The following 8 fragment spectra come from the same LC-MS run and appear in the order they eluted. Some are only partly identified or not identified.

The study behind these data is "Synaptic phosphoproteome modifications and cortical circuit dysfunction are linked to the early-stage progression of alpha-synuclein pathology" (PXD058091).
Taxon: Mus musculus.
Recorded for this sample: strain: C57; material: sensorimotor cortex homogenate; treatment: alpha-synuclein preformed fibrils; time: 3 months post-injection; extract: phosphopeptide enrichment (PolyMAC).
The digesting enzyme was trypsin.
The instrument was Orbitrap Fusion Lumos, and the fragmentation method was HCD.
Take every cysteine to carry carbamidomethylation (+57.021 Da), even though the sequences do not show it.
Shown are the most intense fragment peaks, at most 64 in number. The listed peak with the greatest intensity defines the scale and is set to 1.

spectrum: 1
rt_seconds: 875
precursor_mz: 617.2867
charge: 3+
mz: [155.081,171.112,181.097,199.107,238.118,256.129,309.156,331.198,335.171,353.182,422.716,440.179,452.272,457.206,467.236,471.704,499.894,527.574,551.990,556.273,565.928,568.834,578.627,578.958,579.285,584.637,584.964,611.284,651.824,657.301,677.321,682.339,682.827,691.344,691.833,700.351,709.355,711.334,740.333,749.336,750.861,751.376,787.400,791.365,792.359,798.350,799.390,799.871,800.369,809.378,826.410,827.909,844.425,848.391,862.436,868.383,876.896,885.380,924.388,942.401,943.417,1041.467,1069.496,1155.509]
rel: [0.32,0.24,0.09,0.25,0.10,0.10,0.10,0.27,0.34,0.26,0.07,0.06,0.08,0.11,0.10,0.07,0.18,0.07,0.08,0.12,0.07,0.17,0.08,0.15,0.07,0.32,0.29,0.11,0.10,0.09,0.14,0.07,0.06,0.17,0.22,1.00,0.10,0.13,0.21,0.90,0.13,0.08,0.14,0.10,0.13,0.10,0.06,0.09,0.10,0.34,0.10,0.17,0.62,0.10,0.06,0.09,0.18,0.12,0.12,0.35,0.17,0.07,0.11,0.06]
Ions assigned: 331.198 = y3 +PSK, 798.350 = y7, 885.380 = y8 +S, 942.401 = y9 +G, 471.704 = y9²⁺, 1041.467 = y10 +V, 1155.509 = y11 +N, 657.301 = y13²⁺ +GT, 749.336 = y15²⁺ +PS, 799.871 = y16²⁺ +T, 848.391 = y17²⁺ +P, 565.928 = y17³⁺, 876.896 = y18²⁺ +G, 155.081 = b2 +PG, 353.182 = b4 +PT, 809.378 = b9, 787.400 = y8-H3PO4, 844.425 = y9-H3PO4, 924.388 = y9-H2O, 422.716 = y9-H3PO4²⁺, 651.824 = y14-H3PO4²⁺, 700.351 = y15-H3PO4²⁺, 740.333 = y15-H2O²⁺, 799.390 = y17-H3PO4²⁺, 827.909 = y18-H3PO4²⁺, 868.383 = y18-NH3²⁺, 335.171 = b4-H2O, 677.321 = b8-H2O, 791.365 = b9-H2O, 792.359 = b9-NH3, 711.334 = b16-H3PO4²⁺, 611.284 = prec-H2O³⁺, 171.112 = internal PT-CO, 181.097 = internal PT-H2O, 199.107 = internal PT, 238.118 = internal GPT-H2O, 256.129 = internal GPT, 457.206 = internal PSGTN, 556.273 = internal PSGTNV, 800.369 = y16²⁺ 13C
Sequences that fit:
1. PGPTPSGTNVGSSGRS[Phospho]PSK (prob. 0.85)
2. PGPTPSGTNVGSSGRSPS[Phospho]K (prob. 0.10)
These differ only in where the modification sits.
Calculated monoisotopic mass: 1848.8367 Da | Explained intensity: 73% | From protein: Protein transport protein Sec61 subunit beta (Sec61b, Q9CQS8)

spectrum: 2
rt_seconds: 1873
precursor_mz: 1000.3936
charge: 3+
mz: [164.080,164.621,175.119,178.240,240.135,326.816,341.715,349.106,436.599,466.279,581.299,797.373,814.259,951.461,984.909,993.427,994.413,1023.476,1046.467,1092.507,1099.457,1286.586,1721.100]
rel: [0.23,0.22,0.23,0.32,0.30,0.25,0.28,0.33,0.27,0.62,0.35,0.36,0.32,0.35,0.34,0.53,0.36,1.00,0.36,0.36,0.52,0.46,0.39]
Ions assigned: 175.119 = y1 +R, 466.279 = y3 +KY, 581.299 = y4 +D, 797.373 = y6 +SE, 1023.476 = y8 +PE, 1092.507 = y9-H3PO4, 1286.586 = y11-H3PO4, 993.427 = y18-H3PO4²⁺, 1099.457 = y20-H3PO4²⁺
Sequences that fit:
1. GLNGCDSPDPDADDSVGHS[Phospho]PESEDKYR (prob. 0.90)
Calculated monoisotopic mass: 2998.1560 Da | Explained intensity: 51% | From protein: Myocyte-specific enhancer factor 2C (Mef2c, Q8CFN5)

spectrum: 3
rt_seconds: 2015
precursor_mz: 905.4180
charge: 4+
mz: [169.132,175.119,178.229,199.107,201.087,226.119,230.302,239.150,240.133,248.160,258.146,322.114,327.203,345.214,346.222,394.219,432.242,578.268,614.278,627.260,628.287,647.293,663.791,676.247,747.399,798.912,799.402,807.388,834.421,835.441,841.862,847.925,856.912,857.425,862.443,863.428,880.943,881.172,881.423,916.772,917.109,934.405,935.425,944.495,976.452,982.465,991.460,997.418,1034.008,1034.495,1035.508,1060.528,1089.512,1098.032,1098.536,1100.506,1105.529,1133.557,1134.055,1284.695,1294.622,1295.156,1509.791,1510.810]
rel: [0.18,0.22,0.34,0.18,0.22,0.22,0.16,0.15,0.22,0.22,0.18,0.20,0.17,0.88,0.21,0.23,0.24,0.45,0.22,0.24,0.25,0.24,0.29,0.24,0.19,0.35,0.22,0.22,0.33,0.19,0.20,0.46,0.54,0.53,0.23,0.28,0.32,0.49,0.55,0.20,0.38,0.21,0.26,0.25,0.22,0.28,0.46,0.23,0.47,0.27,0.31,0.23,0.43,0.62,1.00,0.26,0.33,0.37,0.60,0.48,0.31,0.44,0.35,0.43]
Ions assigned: 248.160 = y2 +TK, 345.214 = y3 +P, 432.242 = y4 +S, 944.495 = y10, 1284.695 = y13 +PSR, 1509.791 = y15 +PQ, 798.912 = y16²⁺ +S, 1034.008 = y20²⁺, 1098.032 = y22²⁺ +GA, 1133.557 = y23²⁺ +A, 394.219 = b3 +KQH, 676.247 = b5 +S[Phospho]D, 327.203 = y3-H2O, 258.146 = y5-H2O²⁺, 1060.528 = y21-H2O²⁺, 1089.512 = y22-NH3²⁺, 239.150 = b2-H2O, 240.133 = b2-NH3, 578.268 = b5-H3PO4, 934.405 = b8-H3PO4, 628.287 = b11-H3PO4²⁺, 663.791 = b12-H3PO4²⁺, 1098.536 = y22²⁺ 13C, 1134.055 = y23²⁺ 13C
Sequences that fit:
1. KQHS[Phospho]DPVCPSHAGAGYSYSPQPSRPGSLGTSPTK (prob. 0.90)
Calculated monoisotopic mass: 3617.6359 Da | Explained intensity: 43% | From protein: Serine/threonine-protein kinase ULK2 (Ulk2, Q9QY01)

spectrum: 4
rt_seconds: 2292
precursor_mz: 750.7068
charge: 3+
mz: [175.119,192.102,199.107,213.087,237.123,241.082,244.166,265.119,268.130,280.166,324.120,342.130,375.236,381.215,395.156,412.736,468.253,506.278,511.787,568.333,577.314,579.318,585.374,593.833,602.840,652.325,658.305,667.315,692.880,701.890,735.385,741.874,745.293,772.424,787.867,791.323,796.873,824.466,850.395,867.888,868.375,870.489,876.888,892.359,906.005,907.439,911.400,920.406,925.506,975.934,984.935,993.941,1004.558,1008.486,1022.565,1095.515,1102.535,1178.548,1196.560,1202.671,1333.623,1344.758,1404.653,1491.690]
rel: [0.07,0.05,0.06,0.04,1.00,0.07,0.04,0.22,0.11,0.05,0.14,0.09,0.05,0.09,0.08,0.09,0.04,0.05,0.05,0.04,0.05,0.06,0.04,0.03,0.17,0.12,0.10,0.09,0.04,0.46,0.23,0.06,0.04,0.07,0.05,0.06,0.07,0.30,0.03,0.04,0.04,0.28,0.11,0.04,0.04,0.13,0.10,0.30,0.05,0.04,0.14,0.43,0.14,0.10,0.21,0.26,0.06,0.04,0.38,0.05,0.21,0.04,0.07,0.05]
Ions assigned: 585.374 = y6, 1202.671 = y12, 1344.758 = y14 +AA, 772.424 = y16²⁺ +AQ, 870.489 = y18²⁺ +PV, 906.005 = y19²⁺ +A, 241.082 = b2-H3PO4, 342.130 = b3-H3PO4
Sequences that fit:
1. [Acetyl]-S[Phospho]ETAPVAQAASTATEKPAAAKK (prob. 0.85)
Calculated monoisotopic mass: 2249.0941 Da | Explained intensity: 9% | From protein: Histone H1.1 (H1-1, P43275)
Likely co-fragmented peptide: TYFSCTSAHTSTGDGTAMVTR, 3+, precursor 751.00. Ions: 175.119 = y1, 265.119 = b2, 375.236 = y3, 506.278 = y4, 577.314 = y5, 735.385 = y7, 1008.486 = y10, 1095.515 = y11, 1196.560 = y12, 1333.623 = y13, 1404.653 = y14, 1491.690 = y15

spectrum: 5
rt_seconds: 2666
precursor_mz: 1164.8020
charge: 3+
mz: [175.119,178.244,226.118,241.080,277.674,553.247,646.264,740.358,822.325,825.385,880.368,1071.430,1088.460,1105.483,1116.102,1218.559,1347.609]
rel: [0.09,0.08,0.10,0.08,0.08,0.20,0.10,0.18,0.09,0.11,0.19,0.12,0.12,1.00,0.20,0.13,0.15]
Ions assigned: 175.119 = y1 +R, 646.264 = y5, 880.368 = y7 +FS, 1105.483 = y9 +PQ, 553.247 = y9²⁺, 1218.559 = y10 +I, 1347.609 = y11 +E, 1088.460 = y9-NH3, 825.385 = b7-H3PO4, 822.325 = b14-H3PO4²⁺, 226.118 = internal PQ
Sequences that fit:
1. YRHLGS[Phospho]EDDETNDEESSTEIPQFSSCSHR (prob. 0.40)
2. YRHLGSEDDET[Phospho]NDEESSTEIPQFSSCSHR (prob. 0.15)
3. YRHLGSEDDETNDEES[Phospho]STEIPQFSSCSHR (prob. 0.15)
4. YRHLGSEDDETNDEESS[Phospho]TEIPQFSSCSHR (prob. 0.10)
These differ only in where the modification sits.

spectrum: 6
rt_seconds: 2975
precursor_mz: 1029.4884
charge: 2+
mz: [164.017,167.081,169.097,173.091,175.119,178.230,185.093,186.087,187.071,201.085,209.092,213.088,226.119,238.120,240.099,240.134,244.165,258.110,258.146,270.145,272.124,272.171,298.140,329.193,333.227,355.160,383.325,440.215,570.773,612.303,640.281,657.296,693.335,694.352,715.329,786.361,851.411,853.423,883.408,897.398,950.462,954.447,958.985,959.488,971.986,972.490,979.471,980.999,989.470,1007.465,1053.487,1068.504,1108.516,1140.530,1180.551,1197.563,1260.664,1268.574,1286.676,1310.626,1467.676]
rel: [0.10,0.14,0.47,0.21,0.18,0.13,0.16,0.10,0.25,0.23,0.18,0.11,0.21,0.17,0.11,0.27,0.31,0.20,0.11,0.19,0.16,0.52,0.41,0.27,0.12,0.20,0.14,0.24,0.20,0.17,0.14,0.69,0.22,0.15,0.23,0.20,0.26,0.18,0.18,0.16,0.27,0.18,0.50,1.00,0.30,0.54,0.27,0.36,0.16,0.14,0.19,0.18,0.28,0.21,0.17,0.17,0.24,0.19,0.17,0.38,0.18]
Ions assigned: 175.119 = y1 +R, 329.193 = y3 +PG, 1007.465 = y9, 1108.516 = y10 +T, 657.296 = b6, 853.423 = b8 +PV, 950.462 = b9 +P, 640.281 = b6-NH3
Sequences that fit:
1. RAGEQDPVPTPAELTS[Phospho]PGR (prob. 0.40)
2. RAGEQDPVPT[Phospho]PAELTSPGR (prob. 0.35)
3. RAGEQDPVPTPAELT[Phospho]SPGR (prob. 0.10)
These differ only in where the modification sits.
From protein: Sorbin and SH3 domain-containing protein 1 (Sorbs1, Q62417)

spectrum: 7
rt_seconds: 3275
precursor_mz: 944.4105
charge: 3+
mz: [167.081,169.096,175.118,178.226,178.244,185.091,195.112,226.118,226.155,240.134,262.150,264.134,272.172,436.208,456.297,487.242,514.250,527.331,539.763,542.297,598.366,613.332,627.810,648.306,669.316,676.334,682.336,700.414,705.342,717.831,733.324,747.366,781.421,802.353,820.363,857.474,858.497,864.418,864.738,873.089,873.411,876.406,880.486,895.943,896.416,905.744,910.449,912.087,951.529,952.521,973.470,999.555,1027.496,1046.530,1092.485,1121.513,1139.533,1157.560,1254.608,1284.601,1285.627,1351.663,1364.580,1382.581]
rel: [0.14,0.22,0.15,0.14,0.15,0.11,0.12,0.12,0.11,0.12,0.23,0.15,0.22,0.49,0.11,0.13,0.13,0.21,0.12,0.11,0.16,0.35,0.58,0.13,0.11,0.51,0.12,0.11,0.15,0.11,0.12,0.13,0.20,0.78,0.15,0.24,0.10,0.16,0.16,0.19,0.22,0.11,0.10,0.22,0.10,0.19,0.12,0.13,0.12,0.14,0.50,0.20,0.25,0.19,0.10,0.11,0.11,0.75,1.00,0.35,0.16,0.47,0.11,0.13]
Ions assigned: 175.118 = y1 +R, 262.150 = y2 +S, 648.306 = y5 +WAE, 747.366 = y6 +V, 876.406 = y7 +E, 973.470 = y8 +P, 487.242 = y8²⁺, 1157.560 = y10 +PS, 1254.608 = y11 +P, 627.810 = y11²⁺, 1351.663 = y12 +P, 676.334 = y12²⁺, 733.324 = b6, 1139.533 = y10-H2O, 802.353 = b7-H3PO4, 1027.496 = b9-H3PO4, 514.250 = b9-H3PO4²⁺, 1382.581 = b12-H3PO4, 167.081 = internal PS-H2O, 185.091 = internal PS, 195.112 = internal PP, 226.155 = internal PK
Sequences that fit:
1. SRECSLS[Phospho]PKSTS[Phospho]PPPSPEVWAESR (prob. 0.60)
2. SRECSLS[Phospho]PKS[Phospho]TSPPPSPEVWAESR (prob. 0.20)
These differ only in where the modification sits.

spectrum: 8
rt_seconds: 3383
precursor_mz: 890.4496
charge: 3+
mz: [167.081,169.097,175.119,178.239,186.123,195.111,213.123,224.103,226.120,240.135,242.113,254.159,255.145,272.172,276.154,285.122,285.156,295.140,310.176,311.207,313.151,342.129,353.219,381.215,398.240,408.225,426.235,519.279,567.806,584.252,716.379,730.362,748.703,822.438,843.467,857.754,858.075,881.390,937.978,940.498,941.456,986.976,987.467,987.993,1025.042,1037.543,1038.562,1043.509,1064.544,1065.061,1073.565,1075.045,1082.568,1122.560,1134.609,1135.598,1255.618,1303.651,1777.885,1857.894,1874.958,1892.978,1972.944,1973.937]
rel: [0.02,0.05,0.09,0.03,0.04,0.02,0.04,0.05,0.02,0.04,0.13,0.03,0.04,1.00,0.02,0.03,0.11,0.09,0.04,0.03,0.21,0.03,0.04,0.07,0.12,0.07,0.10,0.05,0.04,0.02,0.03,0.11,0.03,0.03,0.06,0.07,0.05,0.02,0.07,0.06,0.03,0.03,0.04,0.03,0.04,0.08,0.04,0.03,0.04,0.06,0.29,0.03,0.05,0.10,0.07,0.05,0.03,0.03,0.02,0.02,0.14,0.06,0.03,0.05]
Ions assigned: 175.119 = y1 +R, 272.172 = y2 +P, 843.467 = y7, 1122.560 = y20²⁺, 242.113 = b3 +SGP, 313.151 = b4 +A, 426.235 = b5 +L, 254.159 = y2-H2O, 255.145 = y2-NH3, 1025.042 = y19-H3PO4²⁺, 224.103 = b3-H2O, 295.140 = b4-H2O, 408.225 = b5-H2O, 1073.565 = b12-H2O, 285.156 = a4, 398.240 = a5, 169.097 = internal PA, 195.111 = internal PP, 226.120 = internal GPA
Sequences that fit:
1. SGPALPPEGTLARS[Phospho]PSIDSIQKDPR (prob. 0.50)
2. SGPALPPEGTLARSPS[Phospho]IDSIQKDPR (prob. 0.35)
These differ only in where the modification sits.
From protein: Catenin delta-2 (Ctnnd2, O35927)